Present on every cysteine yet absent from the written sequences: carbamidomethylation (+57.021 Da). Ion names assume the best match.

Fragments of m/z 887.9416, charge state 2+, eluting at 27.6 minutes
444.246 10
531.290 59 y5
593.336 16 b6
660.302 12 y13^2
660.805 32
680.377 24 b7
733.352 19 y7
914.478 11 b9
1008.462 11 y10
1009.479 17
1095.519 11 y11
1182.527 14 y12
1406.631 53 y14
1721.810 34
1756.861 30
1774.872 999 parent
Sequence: AALLSHSSFGASDSPTAR (prob. 90%)
Modified residues: none
Molecular formula: C75H119N23O27
Theoretical neutral mass: 1773.8646 Da
Mass error: +2.3 ppm
Backbone bonds with an ion: 8 of 17
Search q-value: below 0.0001
Protein: NADP-dependent malic enzyme (CCNA_02704, A0A0H3CCV7)
Position in protein: 627-644
Organism: Caulobacter vibrioides
Precursor neutral mass: 1773.869 Da

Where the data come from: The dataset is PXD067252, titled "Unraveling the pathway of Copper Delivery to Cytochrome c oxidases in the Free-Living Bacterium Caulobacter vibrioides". Source species: Caulobacter vibrioides NA1000. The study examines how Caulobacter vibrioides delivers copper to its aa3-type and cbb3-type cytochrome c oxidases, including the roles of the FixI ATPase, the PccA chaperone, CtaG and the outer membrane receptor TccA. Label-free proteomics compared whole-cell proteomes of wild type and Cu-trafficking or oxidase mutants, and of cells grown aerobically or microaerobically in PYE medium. The sample: strain: NA1000; material: whole cells. The sample was digested using trypsin. MS instrument: timsTOF Pro.